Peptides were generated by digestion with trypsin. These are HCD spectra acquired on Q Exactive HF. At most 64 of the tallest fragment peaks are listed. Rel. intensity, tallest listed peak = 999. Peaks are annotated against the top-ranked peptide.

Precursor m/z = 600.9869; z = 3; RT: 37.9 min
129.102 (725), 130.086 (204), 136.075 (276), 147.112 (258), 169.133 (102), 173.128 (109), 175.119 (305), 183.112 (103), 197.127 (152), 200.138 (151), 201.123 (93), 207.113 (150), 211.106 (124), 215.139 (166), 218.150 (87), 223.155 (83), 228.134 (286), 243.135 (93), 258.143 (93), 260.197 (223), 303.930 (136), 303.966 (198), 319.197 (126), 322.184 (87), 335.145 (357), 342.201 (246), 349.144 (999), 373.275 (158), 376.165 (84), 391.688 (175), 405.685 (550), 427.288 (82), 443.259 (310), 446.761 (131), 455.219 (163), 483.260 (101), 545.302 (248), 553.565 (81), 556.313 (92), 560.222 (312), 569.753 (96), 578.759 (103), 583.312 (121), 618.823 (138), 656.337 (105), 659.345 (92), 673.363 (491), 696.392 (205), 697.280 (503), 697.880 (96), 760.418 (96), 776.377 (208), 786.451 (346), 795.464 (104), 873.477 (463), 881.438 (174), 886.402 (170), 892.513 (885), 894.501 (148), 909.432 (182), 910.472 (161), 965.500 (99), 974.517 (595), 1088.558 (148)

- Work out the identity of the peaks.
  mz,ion
349.14,b5^2
892.51,y8
129.10,y1-H2O
405.69,b6^2
697.28,b5
560.22,b4
136.08,immonium Y
147.11,y1
696.39,y6
130.09,y1-NH3
909.43,b7
881.44,a7
455.22,b7^2
200.14,y2-H2O
446.76,y8^2
319.20,y3
583.31,y5
795.46,y7
201.12,y2-NH3
218.15,y2

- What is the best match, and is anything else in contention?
  #1 RC[Carbamidomethyl]NEHLVPVLTYTAK [0.99]

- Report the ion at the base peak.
  The m/z 349.144 peak is b5^2, meaning the first 5 residues (RCNEH), charge 2+.

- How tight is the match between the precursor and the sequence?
  Since the calculated m/z is 600.9857, the error works out to +2.0 ppm.